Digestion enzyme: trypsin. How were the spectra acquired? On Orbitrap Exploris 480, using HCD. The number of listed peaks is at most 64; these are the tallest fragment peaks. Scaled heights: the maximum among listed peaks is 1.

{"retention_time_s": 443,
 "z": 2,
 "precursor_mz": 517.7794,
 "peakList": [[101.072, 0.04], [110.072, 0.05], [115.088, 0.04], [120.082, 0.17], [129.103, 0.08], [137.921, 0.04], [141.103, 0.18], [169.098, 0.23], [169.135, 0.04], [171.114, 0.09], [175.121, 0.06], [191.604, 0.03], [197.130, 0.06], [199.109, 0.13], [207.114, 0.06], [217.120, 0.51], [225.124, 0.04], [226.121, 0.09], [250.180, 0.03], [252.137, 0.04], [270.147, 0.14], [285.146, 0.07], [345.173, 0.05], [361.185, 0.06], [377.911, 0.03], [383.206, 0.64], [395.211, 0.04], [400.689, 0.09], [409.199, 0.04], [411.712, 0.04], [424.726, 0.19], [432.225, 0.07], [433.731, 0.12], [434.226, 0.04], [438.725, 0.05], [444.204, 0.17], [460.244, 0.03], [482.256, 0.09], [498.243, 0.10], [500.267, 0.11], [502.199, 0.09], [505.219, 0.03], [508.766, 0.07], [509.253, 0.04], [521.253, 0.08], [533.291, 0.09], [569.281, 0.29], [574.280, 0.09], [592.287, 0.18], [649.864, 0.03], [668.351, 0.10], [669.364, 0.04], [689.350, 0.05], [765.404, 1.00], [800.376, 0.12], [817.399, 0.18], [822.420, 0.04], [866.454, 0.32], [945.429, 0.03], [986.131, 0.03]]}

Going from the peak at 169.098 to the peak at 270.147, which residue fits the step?
Difference 101.049, in line with threonine (T) (residue mass 101.048).

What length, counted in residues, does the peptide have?
It contains 10 residues.

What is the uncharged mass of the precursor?
Computed: 1033.544 Da. Method: (m/z − 1.00728) × 2.

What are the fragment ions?
m/z 175.121: y1 +R
m/z 361.185: y3 +GE
m/z 498.243: y4 +H
m/z 569.281: y5 +A
m/z 285.146: y5++
m/z 668.351: y6 +V
m/z 765.404: y7 +P
m/z 383.206: y7++
m/z 866.454: y8 +T
m/z 433.731: y8++
m/z 482.256: y9++ +P
m/z 169.098: b2 +AP
m/z 270.147: b3 +T
m/z 424.726: y8-H2O++
m/z 252.137: b3-H2O
m/z 141.103: a2
m/z 508.766: p-H2O++
m/z 169.135: internal PV-CO
m/z 171.114: internal VA
m/z 197.130: internal PV
m/z 199.109: internal PT
m/z 110.072: immonium H

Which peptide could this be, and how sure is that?
APTPVAHGER
Certainty: 0.90
Alternative assignments: -

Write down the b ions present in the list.
b2 and b3.

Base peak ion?
That peak, m/z 765.404, is y7: the last 7 residues (PVAHGER), charge 1+.